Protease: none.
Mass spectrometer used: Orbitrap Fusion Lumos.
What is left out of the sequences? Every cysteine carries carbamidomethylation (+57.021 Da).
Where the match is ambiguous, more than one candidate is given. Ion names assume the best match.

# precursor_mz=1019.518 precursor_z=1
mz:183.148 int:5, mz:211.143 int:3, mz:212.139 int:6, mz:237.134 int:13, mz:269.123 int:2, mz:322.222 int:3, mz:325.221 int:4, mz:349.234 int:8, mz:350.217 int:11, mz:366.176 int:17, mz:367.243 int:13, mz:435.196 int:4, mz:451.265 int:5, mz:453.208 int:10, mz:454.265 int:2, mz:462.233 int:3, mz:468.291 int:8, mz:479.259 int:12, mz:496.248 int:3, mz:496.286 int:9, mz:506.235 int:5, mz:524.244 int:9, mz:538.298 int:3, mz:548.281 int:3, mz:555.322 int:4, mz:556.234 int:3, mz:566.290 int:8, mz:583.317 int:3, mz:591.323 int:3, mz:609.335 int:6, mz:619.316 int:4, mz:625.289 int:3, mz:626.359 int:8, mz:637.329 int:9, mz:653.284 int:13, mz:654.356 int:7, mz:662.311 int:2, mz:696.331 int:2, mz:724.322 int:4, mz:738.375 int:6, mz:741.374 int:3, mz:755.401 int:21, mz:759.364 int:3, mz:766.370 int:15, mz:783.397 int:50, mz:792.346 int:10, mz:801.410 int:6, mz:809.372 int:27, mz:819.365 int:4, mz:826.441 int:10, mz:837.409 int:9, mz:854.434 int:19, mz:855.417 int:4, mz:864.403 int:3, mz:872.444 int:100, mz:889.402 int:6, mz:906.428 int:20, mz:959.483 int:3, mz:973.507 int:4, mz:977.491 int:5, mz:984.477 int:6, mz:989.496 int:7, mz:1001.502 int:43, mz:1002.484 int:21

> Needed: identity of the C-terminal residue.
F (phenylalanine).

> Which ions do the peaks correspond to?
183.148,a(2)
211.143,b(2)
367.243,b(3)
468.291,a(4)
479.259,b(4)-NH3
496.286,b(4)
555.322,a(5)
566.290,b(5)-NH3
583.317,b(5)
626.359,a(6)
637.329,b(6)-NH3
654.356,b(6)
755.401,a(7)
766.370,b(7)-NH3
783.397,b(7)
792.346,y(7)-NH3
809.372,y(7)
826.441,a(8)
837.409,b(8)-NH3
854.434,b(8)
889.402,y(8)-NH3
906.428,y(8)
1001.502,p-H2O
1002.484,p-NH3

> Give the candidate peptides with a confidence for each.
LPRESAEAF (very high)

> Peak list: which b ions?
b2, b3, b4, b5, b6, b7 and b8.

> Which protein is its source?
Purine nucleoside phosphorylase LACC1 (LACC1, Q8IV20, Homo sapiens), residues 345 to 353.

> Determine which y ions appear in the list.
y7 and y8.